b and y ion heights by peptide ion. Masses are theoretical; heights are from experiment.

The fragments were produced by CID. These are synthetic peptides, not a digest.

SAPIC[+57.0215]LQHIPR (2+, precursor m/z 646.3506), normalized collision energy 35
256.13	1	b3
272.17	12	y2
369.21	1	b4
382.23	1	y6++
385.26	6	y3
454.23	1	b8++
462.25	5	y7++
510.77	1	b9++
518.79	1	y8++
522.31	6	y4
529.24	1	b5
559.29	1	b10++
567.32	100	y9++
602.83	2	y10++
650.37	1	y5
763.46	4	y6
770.39	1	b7
907.45	5	b8
923.49	8	y7
1020.53	12	b9
1036.57	1	y8
1117.58	1	b10
1133.62	2	y9
1204.66	1	y10

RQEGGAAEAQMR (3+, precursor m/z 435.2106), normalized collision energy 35
143.09	1	b2++
175.12	12	y1
207.61	1	b3++
217.61	2	y3++
236.12	1	b4++
253.13	12	y4++
264.63	1	b5++
285.17	2	b2
300.15	13	b6++
306.16	23	y2
317.65	18	y5++
335.67	59	b7++
353.17	34	y6++
388.69	7	y7++
400.19	100	b8++
414.21	9	b3
417.20	18	y8++
435.71	1	b9++
471.23	2	b4
499.74	22	b10++
505.26	67	y4
510.23	2	y10++
528.25	10	b5
565.26	19	b11++
599.29	40	b6
634.30	43	y5
670.33	19	b7
705.33	9	y6
776.37	1	y7
799.37	7	b8
833.39	1	y8
870.41	1	b9
998.47	1	b10

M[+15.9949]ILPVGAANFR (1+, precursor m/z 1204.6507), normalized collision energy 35
436.23	7	y3
507.27	7	y4
635.33	29	y6
769.43	8	b8
831.45	34	y8
944.53	35	y9
1030.54	48	b10
1057.62	100	y10

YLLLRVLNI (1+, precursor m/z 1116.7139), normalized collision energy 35
390.24	17	b3
458.30	4	y4
503.32	12	b4
614.40	16	y5
659.42	71	b5
727.48	10	y6
758.49	13	b6
840.57	9	y7
871.58	35	b7
953.65	4	y8
985.62	100	b8